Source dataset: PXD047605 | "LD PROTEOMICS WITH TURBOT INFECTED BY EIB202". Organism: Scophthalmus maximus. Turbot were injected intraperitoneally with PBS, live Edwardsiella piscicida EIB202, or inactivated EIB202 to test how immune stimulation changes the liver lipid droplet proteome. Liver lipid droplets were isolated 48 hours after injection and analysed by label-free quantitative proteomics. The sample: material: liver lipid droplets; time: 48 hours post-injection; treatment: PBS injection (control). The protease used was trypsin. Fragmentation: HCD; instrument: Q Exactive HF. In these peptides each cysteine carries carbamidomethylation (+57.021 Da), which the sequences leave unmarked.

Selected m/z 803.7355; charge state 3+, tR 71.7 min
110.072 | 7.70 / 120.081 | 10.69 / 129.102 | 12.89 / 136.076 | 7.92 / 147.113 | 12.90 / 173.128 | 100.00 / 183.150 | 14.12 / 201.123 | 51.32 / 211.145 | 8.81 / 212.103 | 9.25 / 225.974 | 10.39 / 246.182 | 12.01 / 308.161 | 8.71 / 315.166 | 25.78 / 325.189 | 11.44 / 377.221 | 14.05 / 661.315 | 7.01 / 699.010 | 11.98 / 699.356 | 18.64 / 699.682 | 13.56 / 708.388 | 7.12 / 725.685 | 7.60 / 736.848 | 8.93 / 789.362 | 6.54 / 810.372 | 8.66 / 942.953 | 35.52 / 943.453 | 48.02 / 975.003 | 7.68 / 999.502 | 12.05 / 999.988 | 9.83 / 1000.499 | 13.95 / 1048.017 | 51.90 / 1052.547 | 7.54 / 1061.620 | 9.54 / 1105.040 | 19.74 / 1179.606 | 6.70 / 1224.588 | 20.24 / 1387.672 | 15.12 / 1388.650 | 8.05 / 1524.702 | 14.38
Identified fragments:
imm. H: 110.07
imm. F: 120.08
y1-18: 129.10
imm. Y: 136.08
y1: 147.11
a2: 173.13
internal-PL-28: 183.15
b2: 201.12
internal-PL: 211.15
internal-NP: 212.10
y2: 246.18
b3: 315.17
internal-INP: 325.19
y3: 377.22
y19^3+: 699.01
y17^2+: 942.95
y17^2+ M+1: 943.45
y18^2+: 999.50
y19^2+: 1048.02
y9: 1052.55
y20^2+: 1105.04
y11: 1224.59
y12: 1387.67
y13: 1524.70
Leading candidate: SINPLGGFVHYGDVTNDFVMVK
Confidence in the match: very strong, 99%
Competing matches: n/a
Modified residues: none
Chemical formula: C110H165N27O32S
Bonds covered: 11 of 21
Neutral mass: 2408.185 Da
Stretches of unproven order: S1-I2, G6-V9, G12-D13, V14-V19